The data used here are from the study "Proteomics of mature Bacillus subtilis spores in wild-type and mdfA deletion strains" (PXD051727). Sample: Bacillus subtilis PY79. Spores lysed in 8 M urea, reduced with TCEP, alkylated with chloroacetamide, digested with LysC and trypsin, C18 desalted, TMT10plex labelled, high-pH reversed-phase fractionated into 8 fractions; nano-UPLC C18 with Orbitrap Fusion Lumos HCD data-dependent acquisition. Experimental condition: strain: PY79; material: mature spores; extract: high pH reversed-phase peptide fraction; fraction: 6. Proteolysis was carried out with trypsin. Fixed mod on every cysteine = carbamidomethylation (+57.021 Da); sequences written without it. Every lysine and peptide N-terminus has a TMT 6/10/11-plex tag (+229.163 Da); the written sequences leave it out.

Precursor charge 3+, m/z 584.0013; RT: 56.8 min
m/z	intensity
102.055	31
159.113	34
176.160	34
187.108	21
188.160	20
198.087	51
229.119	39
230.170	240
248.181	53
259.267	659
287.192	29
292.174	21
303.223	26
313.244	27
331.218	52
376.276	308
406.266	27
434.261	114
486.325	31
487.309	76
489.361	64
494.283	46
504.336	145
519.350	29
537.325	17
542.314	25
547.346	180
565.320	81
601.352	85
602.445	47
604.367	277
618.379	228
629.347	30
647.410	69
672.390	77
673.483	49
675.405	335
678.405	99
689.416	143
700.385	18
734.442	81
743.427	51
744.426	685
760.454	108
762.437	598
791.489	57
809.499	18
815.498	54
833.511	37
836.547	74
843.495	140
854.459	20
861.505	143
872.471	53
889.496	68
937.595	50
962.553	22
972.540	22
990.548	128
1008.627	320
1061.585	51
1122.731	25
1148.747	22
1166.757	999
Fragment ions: 102.06 imm. E | 159.11 internal SV-CO | 187.11 internal SV | 229.12 internal VE | 230.17 tag ion | 287.19 b1 | 376.28 y1 | 406.27 a2 | 434.26 b2 | 486.33 y2-H2O | 487.31 y2-NH3 | 504.34 y2 | 519.35 a3 | 547.35 b3 | 601.35 y3-NH3 | 604.37 b4 | 618.38 y3 | 647.41 a5 | 672.39 y4-NH3 | 675.41 b5 | 689.42 y4 | 734.44 a6 | 743.43 y5-NH3 | 744.43 b6-H2O | 760.45 y5 | 762.44 b6 | 833.51 a7 | 843.50 b7-H2O | 861.51 b7 | 872.47 y6-NH3 | 889.50 y6 | 962.55 a8 | 972.54 b8-H2O | 990.55 b8 | 1061.59 b9
Best candidate: GFIGASVEAANQK (very high)
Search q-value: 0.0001
Species: Bacillus subtilis
Observed mass: 1748.982 Da
Order not fixed by the main ion series: none